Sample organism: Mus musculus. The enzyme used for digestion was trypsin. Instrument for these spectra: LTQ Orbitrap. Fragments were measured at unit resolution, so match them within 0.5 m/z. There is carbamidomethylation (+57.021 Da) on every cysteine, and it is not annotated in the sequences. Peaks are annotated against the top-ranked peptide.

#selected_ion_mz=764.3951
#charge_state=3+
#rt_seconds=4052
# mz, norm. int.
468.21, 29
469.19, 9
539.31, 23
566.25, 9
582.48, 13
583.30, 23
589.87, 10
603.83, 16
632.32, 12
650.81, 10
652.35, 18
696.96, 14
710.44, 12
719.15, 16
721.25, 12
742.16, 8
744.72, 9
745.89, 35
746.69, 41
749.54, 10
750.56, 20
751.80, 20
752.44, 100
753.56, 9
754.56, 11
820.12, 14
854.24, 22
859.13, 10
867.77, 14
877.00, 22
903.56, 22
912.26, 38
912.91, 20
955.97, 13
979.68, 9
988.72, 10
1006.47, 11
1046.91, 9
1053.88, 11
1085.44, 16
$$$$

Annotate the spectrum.
mz,ion
468.21,y4
539.31,y5
652.35,y6
1085.44,y11
988.72,y19 2+
1053.88,y20 2+
603.83,b11 2+
632.32,b12 2+
877.00,b17 2+
912.26,b18 2+
955.97,b19 2+
1006.47,b20 2+
710.44,b14-H2O 2+
903.56,b18-H2O 2+
1046.91,b21-H2O 2+
867.77,y17 2+ or b17-H2O 2+
469.19,y4 iso1

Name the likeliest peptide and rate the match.
1) LAMLQEHVGNLGSSSDLASTVR[Label:13C(6)], almost certain

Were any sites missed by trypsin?
No site was missed.